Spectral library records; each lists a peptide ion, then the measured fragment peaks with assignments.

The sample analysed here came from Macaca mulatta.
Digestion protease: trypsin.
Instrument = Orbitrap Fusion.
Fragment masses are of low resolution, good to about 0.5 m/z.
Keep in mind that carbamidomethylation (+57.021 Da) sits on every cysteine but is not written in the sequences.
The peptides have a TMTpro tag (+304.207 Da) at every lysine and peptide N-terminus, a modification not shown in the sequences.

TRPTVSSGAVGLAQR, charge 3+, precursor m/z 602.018
412.8 5
428.1 9
524.0 12
526.2 5
527.3 6
528.2 9
542.2 6
544.3 20 y5
545.3 15
545.8 5
548.1 5
548.9 5
549.5 10
554.8 6
555.8 5
561.0 12
567.2 5
574.8 7
581.3 20 b9(2+)
583.9 6
584.8 41
585.3 33
585.8 23
586.4 7
587.4 28
587.9 8
590.3 5
591.4 7
592.0 6
592.4 7
592.8 9
593.2 7
594.1 9
595.5 15
596.0 19
596.3 9
596.8 7
626.3 6
630.8 15 b10(2+)
631.5 9
638.3 6
643.3 10 y6
646.0 7
649.0 7
649.3 5
656.7 6
657.5 23
659.3 33 b3 or b11(2+)
659.9 13
660.3 5
662.1 14
663.9 5
672.8 6
675.6 10
676.4 8
676.9 12
677.5 9
680.2 6
680.8 6
685.1 10
687.5 7
690.8 5
695.4 10
696.2 7
702.0 6
714.2 10
715.9 21 b12(2+)
716.4 10
717.3 16
725.4 6
747.6 5
748.7 6
750.9 11
751.4 22 b13(2+)
751.9 7
754.6 17
771.4 10 y8
787.8 7
802.0 6
814.0 7
815.5 19 b14(2+)
816.0 13
816.5 6
821.4 14
821.9 38
822.4 42
822.9 100
823.5 59
824.0 16
824.4 52
824.9 76
825.4 44
826.0 17
838.0 9
838.5 8
839.0 6
839.4 5
858.4 9 y9
945.4 12 y10
946.4 8
Assignment confidence: 0.99

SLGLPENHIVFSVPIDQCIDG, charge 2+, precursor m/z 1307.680
454.3 6
562.3 6 b3
592.3 10 y5
597.2 5
614.2 7
633.4 5
675.4 30 b4
676.4 5 b4+i
682.7 5
727.3 13
756.3 9
756.9 6
791.6 6
840.4 8
840.9 13
841.4 7
842.3 24
843.4 9
900.3 4 y8-NH3
901.4 6 b6
917.3 100 y8
918.3 39 y8+i
918.8 5
919.1 7
919.5 5
954.5 8 b15(2+)
1012.0 6
1012.5 10
1015.6 9 b7
1016.4 13 y9
1017.4 6 y9+i
1021.1 5
1069.1 5
1076.1 5
1076.6 11
1133.3 5
1134.4 7
1143.0 4
1152.8 16 b8
1153.6 7 b8+i
1156.2 8 b18(2+)
1156.8 11
1159.0 10
1174.3 5
1177.5 5
1179.9 4
1212.6 7
1213.1 9
1214.0 6
1238.6 6
1250.5 13 y11
1251.5 7 y11+i
1262.0 4
1265.7 43 b9
1266.6 13 b9+i
1267.1 11
1267.7 5
1270.1 24 b20(2+)
1270.7 43
1271.2 12
1271.6 9
1275.7 34
1276.1 19
1276.7 5
1285.5 4
1291.0 5
1350.6 6
1364.8 39 b10
1365.7 21 b10+i
1366.7 13
1390.1 6
1404.1 5
1500.2 5
1511.8 27 b11
1512.8 13 b11+i
1513.2 5
1580.9 13 b12-H2O
1581.9 18 b12-NH3
1582.7 5
1598.8 12 b12
1599.7 10 y14
1624.7 8
1664.0 8
1669.7 6
1670.9 6
1679.9 64 b13-H2O
1680.9 74 b13-NH3
1681.8 16 b13-NH3+i
1696.7 4 y15-NH3
1697.9 83 b13
1698.9 75 b13+i
1699.7 8
1700.1 13
1832.5 6
1908.1 6 b15
1908.9 5 b15+i
1939.8 12 y17
1940.2 5
1941.0 13
1941.8 7
Assignment confidence: 0.99

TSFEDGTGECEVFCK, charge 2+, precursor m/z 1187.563
406.3 2 b1
451.3 7 y1
493.2 4 b2
570.3 3
611.3 15 y2
612.3 4
622.3 2 b3-H2O
640.3 5 b3
758.3 32 y3
758.9 3
759.3 4
769.3 10 b4
770.3 3 b4+i
857.4 12 y4
857.8 2
858.4 3
866.3 5 b5-H2O
883.4 6
884.4 100 b5
885.3 22 b5+i
886.0 2
941.5 4
986.5 5 y5
1014.4 3 a7
1024.4 2 b7-H2O
1025.7 3
1035.5 3
1042.5 13 b7
1043.5 4 b7+i
1056.0 2
1070.2 2
1073.0 2
1073.5 4
1084.6 2
1085.8 2
1099.5 4 b8
1109.9 3
1129.3 3
1132.9 3
1133.5 3
1136.0 2
1142.0 3
1142.5 4
1145.5 2
1146.5 16 y6
1147.5 5 y6+i
1152.1 2
1156.5 3
1157.0 2
1165.5 4
1166.0 2
1169.5 4
1170.1 5
1178.5 4 precursor-H2O(2+)
1179.0 3
1228.5 15 b9
1229.5 5 b9+i
1246.8 2
1275.6 4 y7
1320.4 2
1332.5 19 y8
1333.5 6 y8+i
1334.5 2
1388.6 3 b10
1389.4 4
1398.6 2
1426.6 2
1433.4 2
1433.7 3 y9
1434.5 4
1472.5 5 y10-H2O
1473.6 2
1489.7 8
1490.7 100 y10
1491.6 36 y10+i
1492.6 3
1517.6 14 b11
1518.5 5 b11+i
1550.5 2
1587.7 3 y11-H2O
1588.7 3 y11-H2O+i
1598.6 2 b12-H2O
1605.7 16 y11
1606.6 6 y11+i
1615.6 2
1616.7 29 b12
1617.6 11 b12+i
1734.7 7 y12
1735.6 4 y12+i
1745.5 3
1763.7 15 b13
1764.7 7 b13+i
1803.9 2
1881.8 4 y13
1895.8 3 a14
1923.8 11 b14
1924.8 3 b14+i
1941.8 3
1968.9 11 y14
1969.7 4
Assignment confidence: 0.99

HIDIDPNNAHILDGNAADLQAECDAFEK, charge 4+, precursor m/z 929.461
451.3 27 y1
452.2 5 y1+i
538.3 5
562.3 9 y2-H2O
580.3 38 y2
581.3 10 y2+i
653.2 4
667.4 5
709.4 4 y3-H2O
727.4 35 y3
727.8 4
728.3 9
729.3 4
734.3 3
744.9 6
746.7 3
747.2 4
767.2 4
772.2 5
798.4 7 y4
803.3 3
804.4 7
814.6 12
815.0 7
815.5 5
817.2 4
829.3 8
830.3 6
838.4 8
838.8 14
840.4 4
841.8 6
846.3 4
846.8 3
848.1 3
881.4 11 b22(3+) or b5-NH3
882.2 3
886.3 3
887.1 6
887.5 6
897.3 7
898.5 5
899.2 6
903.1 20
903.5 10
903.9 8
904.4 4
905.2 4
912.1 7
913.3 8 y5
913.9 11
916.4 5
917.6 5
918.1 5
955.2 3
973.1 19
973.5 14
974.0 7
988.7 5
991.2 5
991.6 5
996.7 24 b25(3+)
997.3 72
998.1 6
999.5 6
1008.5 6
1013.5 5
1024.5 3
1025.3 6
1029.3 4
1029.7 3
1036.4 4
1036.8 16
1037.1 9
1040.0 4
1043.5 4 b17(2+)
1044.2 7
1046.0 61 b26(3+)
1046.7 24
1047.2 6
1073.5 5 y6
1080.0 3
1083.0 8
1089.0 100 b27(3+)
1089.5 44
1089.9 13
1090.4 7
1090.8 4
1101.4 4
1102.0 4
1114.1 4
1157.5 3 b19(2+)
1158.6 4
1202.5 8 y7
1205.1 6
1205.6 4 b8-H2O
1221.5 7
1222.0 5
1257.5 5
1322.1 5
Assignment confidence: 0.99

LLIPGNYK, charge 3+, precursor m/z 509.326
269.1 3
307.7 1
364.7 2
432.2 2
432.8 4 y5-H2O(2+)
433.3 22 y1-H2O
433.8 8
441.3 6
441.8 100 y5(2+)
442.4 42
450.3 2
451.3 21 y1
452.3 4 y1+i
456.8 3 b6(2+)
457.3 2
498.3 1
503.3 4
503.6 2
524.3 1
531.4 4 b2
537.9 1
538.4 26 b7(2+)
538.8 16
539.4 2
614.4 8 y2
615.4 2 y2+i
643.5 7
644.1 3
644.5 100 b3
645.4 32 b3+i
646.5 3
785.4 1 y4
798.5 2 b5
882.5 2 y5
912.6 2 b6
Assignment confidence: 0.99

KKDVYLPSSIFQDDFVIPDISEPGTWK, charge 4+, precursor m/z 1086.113
446.7 10 y5(2+)
451.3 15 y1
542.2 8
637.3 7 y2
717.4 36 y10(2+)
717.9 14
718.9 6
774.2 7
774.7 5
850.4 5
892.5 74 y5
893.5 31 y5+i
894.3 5
894.6 5
899.9 10
900.4 7
919.7 6
923.3 5
932.7 61 b16(3+)
933.2 29
933.6 27
934.0 6
961.2 12
970.2 30
970.5 93 b17(3+)
970.8 60
971.2 77
971.8 10
972.9 6
1021.1 20
1021.6 16 y6
1022.5 11 y6+i
1028.9 8
1030.0 8
1032.1 100
1032.6 8
1033.0 5
1033.5 11
1040.7 12
1042.4 5
1046.4 10
1050.0 5
1050.4 6
1054.1 7
1063.3 8
1065.2 9
1066.8 8
1067.2 9 y16-H2O(2+)
1070.3 5
1070.9 5
1101.0 10
1106.6 10
1107.4 5
1107.9 5
1108.5 22 y7
1109.5 7 y7+i
1110.5 6
1131.5 6
1140.9 10
1145.0 6
1145.4 8
1145.7 15
1150.4 15
1150.9 50 b22(3+)
1151.3 48
1151.6 42
1152.4 7
1168.3 8
1170.5 9
1183.4 16
1185.0 7
1192.9 6
1209.7 6
1216.4 6
1217.3 7
1219.3 7
1220.7 6
1236.2 17
1236.7 14
1248.7 7
1298.0 6
1298.4 16
1298.7 6
1299.1 7
1309.0 5
1323.2 5
1398.7 14
1399.4 9
1433.7 44 y10
1434.8 42 y10+i
1435.8 19
1454.8 24
1455.3 52 b17(2+)
1455.8 47
1456.3 26
1456.8 12
1725.5 7
1725.9 14 b22(2+)
1726.4 15
1727.0 7
Assignment confidence: 0.99